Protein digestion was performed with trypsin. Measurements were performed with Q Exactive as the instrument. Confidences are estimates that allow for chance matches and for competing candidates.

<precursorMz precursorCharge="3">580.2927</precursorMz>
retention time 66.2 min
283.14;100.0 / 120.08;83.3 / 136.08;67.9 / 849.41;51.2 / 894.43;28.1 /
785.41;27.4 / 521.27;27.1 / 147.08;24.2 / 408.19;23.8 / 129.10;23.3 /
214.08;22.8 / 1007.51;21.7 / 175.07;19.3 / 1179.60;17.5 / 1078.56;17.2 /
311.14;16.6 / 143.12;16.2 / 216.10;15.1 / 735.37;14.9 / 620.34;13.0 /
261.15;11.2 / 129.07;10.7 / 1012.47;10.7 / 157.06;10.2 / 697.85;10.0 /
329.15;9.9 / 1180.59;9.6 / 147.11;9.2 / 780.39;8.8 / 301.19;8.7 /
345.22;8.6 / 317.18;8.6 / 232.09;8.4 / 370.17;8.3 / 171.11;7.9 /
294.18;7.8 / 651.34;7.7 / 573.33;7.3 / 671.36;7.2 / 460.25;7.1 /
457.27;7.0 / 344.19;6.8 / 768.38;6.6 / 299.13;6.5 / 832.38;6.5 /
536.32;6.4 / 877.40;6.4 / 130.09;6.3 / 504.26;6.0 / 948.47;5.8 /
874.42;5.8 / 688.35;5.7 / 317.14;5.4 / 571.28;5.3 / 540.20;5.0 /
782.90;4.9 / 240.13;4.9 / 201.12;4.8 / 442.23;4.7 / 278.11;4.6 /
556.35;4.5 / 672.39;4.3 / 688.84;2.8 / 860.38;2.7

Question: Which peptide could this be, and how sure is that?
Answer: SSGLSQTAINEDNKFK - 0.99

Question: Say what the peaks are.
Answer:
mz,ion
120.08,immonium F
129.10,y1-H2O
130.09,y1-NH3
147.08,a2
147.11,y1
157.06,b2-H2O
175.07,b2
214.08,b3-H2O
232.09,b3
294.18,y2
299.13,internal SQT-H2O
317.14,internal SQT
504.26,y8^2
536.32,y4
651.34,y5
688.84,y12-H2O^2
697.85,y12^2
780.39,y6
782.90,y14^2
877.40,y7-NH3
894.43,y7
1007.51,y8
1078.56,y9
1179.60,y10

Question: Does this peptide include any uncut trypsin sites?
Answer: 1, on the C-terminal side of K14.